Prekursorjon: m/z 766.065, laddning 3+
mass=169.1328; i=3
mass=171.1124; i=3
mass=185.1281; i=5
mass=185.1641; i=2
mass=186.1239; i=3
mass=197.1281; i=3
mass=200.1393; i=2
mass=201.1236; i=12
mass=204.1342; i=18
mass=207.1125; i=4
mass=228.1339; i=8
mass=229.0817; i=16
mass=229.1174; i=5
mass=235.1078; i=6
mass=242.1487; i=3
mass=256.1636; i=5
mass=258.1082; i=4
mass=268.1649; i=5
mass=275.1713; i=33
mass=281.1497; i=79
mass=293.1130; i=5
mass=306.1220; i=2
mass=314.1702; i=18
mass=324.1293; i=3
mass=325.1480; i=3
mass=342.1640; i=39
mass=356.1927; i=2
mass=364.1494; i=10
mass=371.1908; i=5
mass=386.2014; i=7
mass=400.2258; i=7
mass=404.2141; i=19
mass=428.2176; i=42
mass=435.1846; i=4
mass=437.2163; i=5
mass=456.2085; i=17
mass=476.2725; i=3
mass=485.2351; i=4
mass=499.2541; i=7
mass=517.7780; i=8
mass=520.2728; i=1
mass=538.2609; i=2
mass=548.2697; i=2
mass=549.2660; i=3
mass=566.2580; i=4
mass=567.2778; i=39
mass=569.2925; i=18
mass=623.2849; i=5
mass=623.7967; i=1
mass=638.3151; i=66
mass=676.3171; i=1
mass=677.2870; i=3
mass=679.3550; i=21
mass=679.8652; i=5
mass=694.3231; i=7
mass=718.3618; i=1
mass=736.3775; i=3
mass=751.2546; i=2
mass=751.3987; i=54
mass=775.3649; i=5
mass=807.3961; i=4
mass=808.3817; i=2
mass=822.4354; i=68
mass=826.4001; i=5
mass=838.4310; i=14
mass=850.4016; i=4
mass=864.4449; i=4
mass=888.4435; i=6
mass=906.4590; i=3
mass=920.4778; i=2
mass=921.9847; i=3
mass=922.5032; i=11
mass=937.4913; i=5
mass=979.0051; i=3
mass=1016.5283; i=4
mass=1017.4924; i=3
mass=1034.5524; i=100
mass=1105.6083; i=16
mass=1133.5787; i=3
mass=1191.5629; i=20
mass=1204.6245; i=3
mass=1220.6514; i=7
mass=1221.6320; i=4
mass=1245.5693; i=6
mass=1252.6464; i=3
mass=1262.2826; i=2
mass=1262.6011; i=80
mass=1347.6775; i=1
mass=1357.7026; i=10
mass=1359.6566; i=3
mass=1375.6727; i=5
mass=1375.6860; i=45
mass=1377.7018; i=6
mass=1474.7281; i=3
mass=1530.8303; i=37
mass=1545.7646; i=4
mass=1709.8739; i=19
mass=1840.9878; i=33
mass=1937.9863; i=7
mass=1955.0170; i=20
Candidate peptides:
1. (+42.01)-ADLNLQEIHDALVAIAYEAGK: very high
Formula: C102H162N26O34
Calculated monoisotopic mass: 2295.1747 Da
Intensity explained: 72%
Backbone bonds with an ion: 17 of 20
Residues whose order the peaks leave open: A1-D2, Q6-E7, G20-K21
Assignments: 1034.5524 y19^2+, 1262.6011 b11, 822.4354 y8, 638.3151 y6, 751.3987 y7, 1375.6860 b12, 567.2778 y5, 342.1640 b3, 1840.9878 y17, 275.1713 y3, 679.3550 y13^2+, 1955.0170 y18, 1191.5629 b10, 404.2141 y4, 1709.8739 y16-H2O, 569.2925 b5, 314.1702 a3, 204.1342 y2, 456.2085 b4, 229.0817 b2, 201.1236 internal DL-CO, 1357.7026 y13, 364.1494 internal AYE, 228.1339 internal LN, 1937.9863 y18-NH3, 386.2014 y4-H2O, 1220.6514 y12, 235.1078 internal AY, 1245.5693 b11-NH3, 371.1908 internal LQE, 826.4001 b7, 437.2163 internal IHDA, 256.1636 internal AIA, 185.1281 internal AL, 229.1174 internal DL, 293.1130 internal YE, 623.2849 b11-NH3^2+, 485.2351 internal NLQE, 207.1125 internal AY-CO, 435.1846 internal AYEA, 258.1082 internal QE, 864.4449 y16^2+, 171.1124 internal VA, 186.1239 y2-H2O, 549.2660 y5-H2O, 324.1293 internal HDA, 242.1487 internal LQ, 808.3817 b7-H2O, 200.1393 internal LN-CO, 356.1927 internal NLQ

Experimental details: The sample material stems from Verticillium dahliae JR2. Conditions of this sample: strain: JR2; material: mycelium; medium: simulated xylem medium; time: 2 days; extract: GFP pull-down eluate. Peptides were produced with trypsin as the protease. The peptides were measured on Q Exactive HF. The peak lists were processed by MaxQuant, which moves fragments of known charge to their 1+ m/z.